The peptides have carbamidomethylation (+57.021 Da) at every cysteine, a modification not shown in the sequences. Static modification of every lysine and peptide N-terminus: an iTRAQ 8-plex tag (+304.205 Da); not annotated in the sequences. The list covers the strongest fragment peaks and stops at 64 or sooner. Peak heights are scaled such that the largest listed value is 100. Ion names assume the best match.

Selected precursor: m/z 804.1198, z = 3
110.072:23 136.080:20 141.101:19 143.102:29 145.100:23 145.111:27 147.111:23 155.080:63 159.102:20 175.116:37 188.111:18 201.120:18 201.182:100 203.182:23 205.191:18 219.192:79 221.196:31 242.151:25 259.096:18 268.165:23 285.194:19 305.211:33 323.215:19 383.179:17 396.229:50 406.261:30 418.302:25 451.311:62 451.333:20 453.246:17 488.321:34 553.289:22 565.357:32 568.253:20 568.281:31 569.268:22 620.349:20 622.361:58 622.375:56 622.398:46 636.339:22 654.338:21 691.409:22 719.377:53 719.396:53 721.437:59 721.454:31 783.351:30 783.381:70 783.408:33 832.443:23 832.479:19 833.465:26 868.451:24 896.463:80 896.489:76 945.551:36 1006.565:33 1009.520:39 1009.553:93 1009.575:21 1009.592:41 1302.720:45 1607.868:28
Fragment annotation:
ion	m/z
y1+	451.311
y2+	565.357
y3+	622.375
y4+	721.454
y7+	1006.565
b1+	406.261
b2+	553.289
b3+	654.338
b4+	783.381
b5+	896.463
b6+	1009.553
b3-H2O+	636.339
b4-CH4SO+	719.377
b6-CH4SO+	945.551
internal-IPG	268.165
whole tag	305.211
Rank 1: TM[Oxidation]TEIIPGLQGDIVGNK (prob. 99%)
PTMs: oxidation on M2
Chemical formula: C91[13C]14H180N26[15N]2O33S
Theoretical neutral mass: 2409.3399 Da
Precursor mass error: -1.0 ppm
Observed mass: 2409.338 Da

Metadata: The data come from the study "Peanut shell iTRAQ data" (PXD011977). Species of origin: Arachis hypogaea. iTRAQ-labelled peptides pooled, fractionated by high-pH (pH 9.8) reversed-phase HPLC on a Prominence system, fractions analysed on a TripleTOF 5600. Recorded for this sample: run type: fraction series; material: shell; extract: high-pH reversed-phase peptide fraction; itraq channels: mixed treatment conditions. The peptides result from digestion with trypsin. Note that the instrument was TripleTOF 5600.